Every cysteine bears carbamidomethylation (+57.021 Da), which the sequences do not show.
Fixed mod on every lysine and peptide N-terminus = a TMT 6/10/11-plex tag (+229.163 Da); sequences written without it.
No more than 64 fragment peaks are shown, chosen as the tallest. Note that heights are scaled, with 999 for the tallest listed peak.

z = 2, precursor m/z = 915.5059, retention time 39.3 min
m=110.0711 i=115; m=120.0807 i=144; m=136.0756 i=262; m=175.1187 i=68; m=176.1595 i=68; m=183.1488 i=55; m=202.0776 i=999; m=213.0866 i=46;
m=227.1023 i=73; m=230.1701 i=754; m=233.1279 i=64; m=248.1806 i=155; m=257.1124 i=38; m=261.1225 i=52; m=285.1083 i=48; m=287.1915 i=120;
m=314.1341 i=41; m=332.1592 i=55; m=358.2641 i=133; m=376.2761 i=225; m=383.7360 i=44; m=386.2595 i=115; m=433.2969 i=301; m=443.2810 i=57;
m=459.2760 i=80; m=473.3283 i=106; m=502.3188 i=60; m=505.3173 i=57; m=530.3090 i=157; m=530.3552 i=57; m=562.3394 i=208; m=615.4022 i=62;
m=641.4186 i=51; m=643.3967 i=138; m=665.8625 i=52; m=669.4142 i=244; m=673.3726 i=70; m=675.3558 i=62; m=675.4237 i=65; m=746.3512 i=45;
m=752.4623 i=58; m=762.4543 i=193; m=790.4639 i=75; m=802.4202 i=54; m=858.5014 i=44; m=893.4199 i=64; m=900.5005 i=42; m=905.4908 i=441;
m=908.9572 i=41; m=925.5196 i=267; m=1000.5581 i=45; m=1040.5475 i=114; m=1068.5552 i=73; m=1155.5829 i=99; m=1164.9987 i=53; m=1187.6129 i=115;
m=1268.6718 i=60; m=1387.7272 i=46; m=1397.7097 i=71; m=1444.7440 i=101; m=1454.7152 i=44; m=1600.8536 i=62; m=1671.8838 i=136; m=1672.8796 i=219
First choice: GVGSIFDYSIEGK [almost certain]
Modified residues: only the fixed ones
Order taken from the database: none
Explained peaks:
m=110.0711 i=115 (n/a); m=120.0807 i=144 (immonium F); m=136.0756 i=262 (immonium Y); m=175.1187 i=68 (n/a); m=176.1595 i=68 (n/a); m=183.1488 i=55 (n/a); m=202.0776 i=999 (n/a); m=213.0866 i=46 (n/a);
m=227.1023 i=73 (n/a); m=230.1701 i=754 (cleaved tag); m=233.1279 i=64 (n/a); m=248.1806 i=155 (n/a); m=257.1124 i=38 (n/a); m=261.1225 i=52 (n/a); m=285.1083 i=48 (n/a); m=287.1915 i=120 (b1);
m=314.1341 i=41 (n/a); m=332.1592 i=55 (n/a); m=358.2641 i=133 (a2); m=376.2761 i=225 (y1); m=383.7360 i=44 (n/a); m=386.2595 i=115 (b2); m=433.2969 i=301 (y2); m=443.2810 i=57 (b3);
m=459.2760 i=80 (n/a); m=473.3283 i=106 (n/a); m=502.3188 i=60 (a4); m=505.3173 i=57 (n/a); m=530.3090 i=157 (b4); m=530.3552 i=57 (n/a); m=562.3394 i=208 (y3); m=615.4022 i=62 (a5);
m=641.4186 i=51 (n/a); m=643.3967 i=138 (b5); m=665.8625 i=52 (n/a); m=669.4142 i=244 (n/a); m=673.3726 i=70 (n/a); m=675.3558 i=62 (n/a); m=675.4237 i=65 (y4); m=746.3512 i=45 (n/a);
m=752.4623 i=58 (n/a); m=762.4543 i=193 (y5); m=790.4639 i=75 (b6); m=802.4202 i=54 (n/a); m=858.5014 i=44 (n/a); m=893.4199 i=64 (n/a); m=900.5005 i=42 (n/a); m=905.4908 i=441 (b7);
m=908.9572 i=41 (n/a); m=925.5196 i=267 (y6); m=1000.5581 i=45 (n/a); m=1040.5475 i=114 (y7); m=1068.5552 i=73 (b8); m=1155.5829 i=99 (b9); m=1164.9987 i=53 (n/a); m=1187.6129 i=115 (y8);
m=1268.6718 i=60 (b10); m=1387.7272 i=46 (y10); m=1397.7097 i=71 (b11); m=1444.7440 i=101 (y11); m=1454.7152 i=44 (n/a); m=1600.8536 i=62 (n/a); m=1671.8838 i=136 (n/a); m=1672.8796 i=219 (n/a)

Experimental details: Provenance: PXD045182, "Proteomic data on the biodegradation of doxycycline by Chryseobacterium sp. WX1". The specimen is from Chryseobacterium sp. P567. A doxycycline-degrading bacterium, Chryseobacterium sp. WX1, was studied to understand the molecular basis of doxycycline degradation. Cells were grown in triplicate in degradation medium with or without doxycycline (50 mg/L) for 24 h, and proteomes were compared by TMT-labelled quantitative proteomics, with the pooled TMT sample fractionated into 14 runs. Sample details: strain: WX1; material: cells; time: 24 h; medium: doxycycline degradation medium. Digest: trypsin. Precursors were fragmented using HCD; instrument: Orbitrap Exploris 480.